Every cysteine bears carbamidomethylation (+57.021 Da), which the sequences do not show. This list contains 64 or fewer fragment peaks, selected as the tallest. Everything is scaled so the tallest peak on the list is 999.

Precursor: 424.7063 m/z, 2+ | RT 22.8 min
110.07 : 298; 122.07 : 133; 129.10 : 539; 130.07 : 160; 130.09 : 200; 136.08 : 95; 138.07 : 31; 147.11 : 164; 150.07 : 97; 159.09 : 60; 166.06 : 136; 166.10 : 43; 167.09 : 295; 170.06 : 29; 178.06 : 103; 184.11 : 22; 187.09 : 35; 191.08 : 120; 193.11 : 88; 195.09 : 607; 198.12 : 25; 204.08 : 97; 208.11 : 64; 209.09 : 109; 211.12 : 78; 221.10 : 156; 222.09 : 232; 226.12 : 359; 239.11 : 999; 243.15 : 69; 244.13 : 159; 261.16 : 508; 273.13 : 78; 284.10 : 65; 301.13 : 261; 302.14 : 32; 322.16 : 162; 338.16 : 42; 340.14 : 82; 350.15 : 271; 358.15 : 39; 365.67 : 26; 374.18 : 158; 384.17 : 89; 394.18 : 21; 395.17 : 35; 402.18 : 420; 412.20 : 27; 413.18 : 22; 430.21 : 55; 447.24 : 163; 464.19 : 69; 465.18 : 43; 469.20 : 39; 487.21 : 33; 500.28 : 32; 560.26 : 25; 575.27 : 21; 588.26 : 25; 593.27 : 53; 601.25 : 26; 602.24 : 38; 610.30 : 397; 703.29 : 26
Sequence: THYWNK 99%
Modified residues: none; Molecular formula: C40H53N11O10; Error: +0.4 ppm; Observed mass: 847.398 Da
Ions assigned:
m/z 239.11: b2
m/z 129.10: y1-18
m/z 261.16: y2
m/z 402.18: b3
m/z 610.30: y4
m/z 110.07: immonium H
m/z 350.15: YW internal
m/z 301.13: HY internal
m/z 130.09: y1-17
m/z 147.11: y1
m/z 447.24: y3
m/z 322.16: YW-28 internal
m/z 244.13: y2-17
m/z 374.18: y5(2+)
m/z 221.10: b2-18
m/z 136.08: immonium Y
m/z 384.17: b3-18
m/z 211.12: a2
m/z 273.13: HY-28 internal
m/z 464.19: YWN internal
m/z 243.15: y2-18
m/z 159.09: immonium W
m/z 430.21: y3-17
m/z 593.27: y4-17
m/z 487.21: HYW internal
m/z 601.25: HYWN internal
m/z 365.67: y5-17(2+)
m/z 560.26: a4
m/z 588.26: b4

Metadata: The sample under study is from Homo sapiens. The technique used to fragment the peptides was HCD.